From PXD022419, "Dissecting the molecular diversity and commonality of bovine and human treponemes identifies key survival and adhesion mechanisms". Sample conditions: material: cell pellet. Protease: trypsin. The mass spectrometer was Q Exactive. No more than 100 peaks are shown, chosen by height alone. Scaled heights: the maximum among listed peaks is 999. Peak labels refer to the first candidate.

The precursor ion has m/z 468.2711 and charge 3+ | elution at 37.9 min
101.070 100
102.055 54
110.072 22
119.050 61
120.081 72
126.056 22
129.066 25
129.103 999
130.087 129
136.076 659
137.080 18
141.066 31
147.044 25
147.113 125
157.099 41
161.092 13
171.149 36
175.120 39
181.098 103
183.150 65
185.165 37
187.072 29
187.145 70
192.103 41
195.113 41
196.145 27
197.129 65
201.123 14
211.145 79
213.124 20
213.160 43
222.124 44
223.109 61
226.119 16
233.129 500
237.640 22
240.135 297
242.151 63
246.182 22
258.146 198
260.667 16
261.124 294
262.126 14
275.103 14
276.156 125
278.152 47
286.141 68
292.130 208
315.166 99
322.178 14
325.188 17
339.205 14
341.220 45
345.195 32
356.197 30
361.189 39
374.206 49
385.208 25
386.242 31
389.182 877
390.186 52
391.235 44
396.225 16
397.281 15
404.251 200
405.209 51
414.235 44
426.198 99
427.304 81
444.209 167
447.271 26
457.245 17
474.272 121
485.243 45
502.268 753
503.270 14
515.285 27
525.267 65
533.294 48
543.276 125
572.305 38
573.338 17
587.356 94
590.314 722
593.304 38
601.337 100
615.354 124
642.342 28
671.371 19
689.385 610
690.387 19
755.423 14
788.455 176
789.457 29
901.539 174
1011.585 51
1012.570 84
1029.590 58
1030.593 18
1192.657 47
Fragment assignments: y1-H2O 129.103; internal PYQ 389.182; b4 502.268; y5 590.314; imm Y 136.076; y6 689.385; internal PY-CO 233.129; internal PY 261.124; internal YQ 292.130; y3 404.251; y2-H2O 258.146; y7 788.455; y8 901.539; internal GEKE 444.209; y1-NH3 130.087; y2 276.156; y1 147.113; b5 615.354; a4 474.272; internal PYQLV 601.337; imm Q 101.070; internal GEK 315.166; a5 587.356; y9-NH3 1012.570; b2 211.145; internal VGE 286.141; a2 183.150; internal QL 242.151; y9 1029.590; imm E 102.055; internal PYQ M+1 390.186; y9-H2O 1011.585; b3 374.206; y4 533.294; y10 1192.657; internal QLV 341.220; b4-NH3 485.243; internal VGEK 414.235; internal LV 213.160; internal VG 157.099; y5-H2O 572.305; internal LV-CO 185.165; y6++ 345.195; y3-H2O 386.242; b3-H2O 356.197; internal GE 187.072; y7 M+1 789.457; y4-H2O 515.285; internal VVGE 385.208; y6 M+1 690.387; y6-H2O 671.371; imm Y M+1 137.080; y9 M+1 1030.593; b4 M+1 503.270; internal PY M+1 262.126
Assignment: IPYQLVVGEKEK (prob. 99%)
Mods: none | Calculated monoisotopic mass: 1401.7868 Da | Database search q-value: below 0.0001 | Source protein: Threonine--tRNA ligase (thrS, A0AA87NLQ4) | Position in protein: 536-547